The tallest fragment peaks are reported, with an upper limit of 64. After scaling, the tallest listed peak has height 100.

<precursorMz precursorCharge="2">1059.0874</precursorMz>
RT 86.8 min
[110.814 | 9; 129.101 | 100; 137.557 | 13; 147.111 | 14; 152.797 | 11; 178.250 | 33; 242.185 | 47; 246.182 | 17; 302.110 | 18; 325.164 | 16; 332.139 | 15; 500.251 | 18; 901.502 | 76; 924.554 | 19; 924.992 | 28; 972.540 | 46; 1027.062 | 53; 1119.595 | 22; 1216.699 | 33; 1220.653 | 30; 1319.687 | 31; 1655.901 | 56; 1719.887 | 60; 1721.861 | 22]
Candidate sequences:
1) GVIKPGM(ox)VVTFAPAGVTTEVK (0.85)
Modified residues: oxidation on M7 | Molecular formula: C96H161N23O28S | Mass error: +0.0 ppm | Matched intensity: 66% | Backbone bonds with an ion: 7 of 20 | Neutral mass: 2116.160 Da
Peak annotations:
a2: 129.101
y1: 147.111
a3: 242.185
y2: 246.182
int(PGM(ox)VV): 500.251
y9: 901.502
y10: 972.540
y11: 1119.595
b12: 1216.699
y12: 1220.653
y17-CH4SO: 1655.901
y17: 1719.887

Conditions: Yeast (Saccharomyces cerevisiae) strains expressing HA-tagged Tom40 or a Tom40-18 variant were compared with a pdr5-deletion strain carrying the empty p426-ADH vector, four replicates each. The design likely probes proteins associated with the mitochondrial outer membrane translocase Tom40. Sample details: organism: Saccharomyces cerevisiae. Peptides were generated by digestion with trypsin. Dissociation method: HCD.